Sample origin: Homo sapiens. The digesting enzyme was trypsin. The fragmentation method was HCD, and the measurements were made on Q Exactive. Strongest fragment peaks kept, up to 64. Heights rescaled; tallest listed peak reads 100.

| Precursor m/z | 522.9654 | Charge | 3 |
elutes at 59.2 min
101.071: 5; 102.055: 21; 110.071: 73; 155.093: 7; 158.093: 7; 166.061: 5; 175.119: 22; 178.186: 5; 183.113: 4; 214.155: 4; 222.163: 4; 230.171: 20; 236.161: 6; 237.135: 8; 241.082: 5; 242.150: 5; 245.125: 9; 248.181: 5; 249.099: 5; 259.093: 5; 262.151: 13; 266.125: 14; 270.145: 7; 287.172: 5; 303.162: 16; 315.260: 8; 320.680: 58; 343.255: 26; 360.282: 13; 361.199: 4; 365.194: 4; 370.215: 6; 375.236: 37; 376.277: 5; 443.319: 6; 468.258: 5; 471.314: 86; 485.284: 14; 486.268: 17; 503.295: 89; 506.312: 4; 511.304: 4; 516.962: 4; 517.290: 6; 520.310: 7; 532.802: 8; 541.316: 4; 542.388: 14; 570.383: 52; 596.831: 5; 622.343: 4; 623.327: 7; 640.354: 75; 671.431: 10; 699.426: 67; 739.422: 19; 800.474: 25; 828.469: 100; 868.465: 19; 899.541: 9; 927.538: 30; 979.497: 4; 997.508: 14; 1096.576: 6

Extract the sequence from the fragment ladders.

Taking the precursor at m/z 522.9654 with its charge of 3+, we get a neutral mass of 1565.874 Da.

Stepping through the y ions from the C-terminus, beginning from water plus a proton (19.018):
y1 175.119: +156.101 = R
y2 262.151: +87.032 = S
y3 375.236: +113.085 = L/I
y4 503.295: +128.059 = Q
y5 640.354: +137.059 = H
y6 739.422: +99.068 = V
y7 868.465: +129.043 = E
y8 997.508: +129.043 = E
y9 1096.576: +99.068 = V
MH+ - last y ion: 470.31 = a gap (could be L/I + Q, after taking off the terminal +229.16, in either order)

b ladder, starting at 1.007 for a proton, read from the N-terminus:
b1 343.255: +342.248 = L/I with the terminal +229.16
b2 471.314: +128.059 = Q
b3 570.383: +99.069 = V
b4 699.426: +129.043 = E
b5 828.469: +129.043 = E
b6 927.538: +99.069 = V

So the match is (tmt)-LQVEEVHQLSR, and its mass works out to 1565.873 Da. The mass differences alone cannot distinguish L from I.

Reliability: 99%
Labelled peaks: y_1 175.119, y_2 262.151, y_3 375.236, y_4 503.295, y_5 640.354, y_5^2+ 320.680, y_6 739.422, y_6^2+ 370.215, y_7 868.465, y_8 997.508, y_9 1096.576, b_1 343.255, b_2 471.314, b_3 570.383, b_4 699.426, b_5 828.469, b_6 927.538, b_7^2+ 532.802, b_8^2+ 596.831, y_1-17 158.093, y_2-17 245.125, y_4-18 485.284, y_4-17 486.268, y_5-18 622.343, y_5-17 623.327, y_8-18 979.497, a_1 315.260, a_2 443.319, a_3 542.388, a_4 671.431, a_5 800.474, a_6 899.541, prec-18^3+ 516.962, prec-17^3+ 517.290, internal QL-28 214.155, internal VH 237.135, internal EE-18 241.082, internal QL 242.150, internal EE 259.093, internal HQ 266.125, internal VHQ 365.194, Imm-Q 101.071, Imm-E 102.055, Imm-H 110.071, whole tag 230.171